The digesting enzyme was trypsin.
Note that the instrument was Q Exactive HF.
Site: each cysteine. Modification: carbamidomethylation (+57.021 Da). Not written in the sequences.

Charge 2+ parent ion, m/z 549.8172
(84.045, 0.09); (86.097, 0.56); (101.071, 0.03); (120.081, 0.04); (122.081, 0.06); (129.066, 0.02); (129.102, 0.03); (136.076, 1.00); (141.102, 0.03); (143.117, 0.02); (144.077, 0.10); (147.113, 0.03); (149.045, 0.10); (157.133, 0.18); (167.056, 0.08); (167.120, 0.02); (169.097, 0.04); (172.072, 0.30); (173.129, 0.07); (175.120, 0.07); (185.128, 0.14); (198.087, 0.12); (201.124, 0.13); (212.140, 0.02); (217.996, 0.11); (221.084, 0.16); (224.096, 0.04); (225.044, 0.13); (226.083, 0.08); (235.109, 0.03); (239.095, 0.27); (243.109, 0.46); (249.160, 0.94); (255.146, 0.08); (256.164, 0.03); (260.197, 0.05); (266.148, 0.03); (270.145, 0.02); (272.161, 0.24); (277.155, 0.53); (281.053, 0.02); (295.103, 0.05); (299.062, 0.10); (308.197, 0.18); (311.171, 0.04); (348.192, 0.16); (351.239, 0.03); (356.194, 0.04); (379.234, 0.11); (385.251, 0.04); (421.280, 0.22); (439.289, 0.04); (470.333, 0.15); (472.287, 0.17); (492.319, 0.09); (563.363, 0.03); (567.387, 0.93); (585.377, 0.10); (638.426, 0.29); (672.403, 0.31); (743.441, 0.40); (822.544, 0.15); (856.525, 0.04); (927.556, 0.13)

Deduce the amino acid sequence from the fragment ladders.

In neutral form, the 2+ precursor at m/z 549.8172 has a mass of 1097.620 Da.

The y series goes from the C-terminus, and its starting value is water plus a proton (19.018):
y1 175.120: +156.102 = R
y3 385.251: +210.131 = tentatively L/I + P, order unknown
y4 472.287: +87.036 = S
y5 585.377: +113.090 = L/I
y6 672.403: +87.026 = S
y7 743.441: +71.038 = A
y8 856.525: +113.084 = L/I
y9 927.556: +71.031 = A
MH+ - last y ion: 171.07 = tentatively G + N, order unknown

Reading the b ions from the N-terminus, with a proton (1.007) as the start:
b 172.072: +171.065 = tentatively G + N, order unknown
b 243.109: +71.037 = A
b 356.194: +113.085 = L/I

Reading, N- to C-terminus: [171.065]ALASLS[210.131]R (unresolved stretches are given as masses). Each L may be isoleucine.

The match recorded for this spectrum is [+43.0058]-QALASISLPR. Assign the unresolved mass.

The gap of 171.065 is [+43.0058]-Q, calculated 171.064.
The gap of 210.131 is LP, calculated 210.137.
Its calculated mass is 1097.619 Da, and the precursor gives 1097.620.

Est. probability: 90%
Annotation: 175.12 is y1 +R; 385.25 is y3 +LP; 472.29 is y4 +S; 585.38 is y5 +I; 672.40 is y6 +S; 743.44 is y7 +A; 856.53 is y8 +L; 927.56 is y9 +A; 172.07 is b1 +[+43.0058]-Q; 243.11 is b2 +A; 356.19 is b3 +L; 255.15 is y2-NH3; 226.08 is b2-NH3; 144.08 is a1; 256.16 is ALA internal; 272.16 is LAS internal; 84.05 is imm Q-NH3; 86.10 is imm L/I; 101.07 is imm Q